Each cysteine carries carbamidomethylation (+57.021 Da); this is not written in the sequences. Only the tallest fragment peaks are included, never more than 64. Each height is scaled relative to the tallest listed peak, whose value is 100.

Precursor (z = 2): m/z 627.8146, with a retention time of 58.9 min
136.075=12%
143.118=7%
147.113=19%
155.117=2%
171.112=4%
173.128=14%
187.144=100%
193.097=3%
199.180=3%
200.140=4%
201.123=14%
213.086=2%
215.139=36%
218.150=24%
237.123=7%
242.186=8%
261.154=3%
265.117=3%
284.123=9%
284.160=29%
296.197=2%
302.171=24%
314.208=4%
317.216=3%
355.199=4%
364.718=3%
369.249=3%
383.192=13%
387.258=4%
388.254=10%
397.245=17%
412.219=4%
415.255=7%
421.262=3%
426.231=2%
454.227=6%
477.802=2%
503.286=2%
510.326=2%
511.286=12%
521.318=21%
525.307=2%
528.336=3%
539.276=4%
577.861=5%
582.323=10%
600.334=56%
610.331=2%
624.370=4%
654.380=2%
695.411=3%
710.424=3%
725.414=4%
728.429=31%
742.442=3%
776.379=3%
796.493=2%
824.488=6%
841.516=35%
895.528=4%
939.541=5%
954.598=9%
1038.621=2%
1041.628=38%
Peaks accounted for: none
Peptide matches: unidentified

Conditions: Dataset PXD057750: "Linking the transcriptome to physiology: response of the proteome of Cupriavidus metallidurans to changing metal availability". The sample comes from Cupriavidus metallidurans CH34. Sample details: medium: Tris-buffered mineral salt medium with sodium gluconate. Enzyme used for proteolysis: trypsin. Mass spectrometer Orbitrap Exploris 480, fragmentation HCD.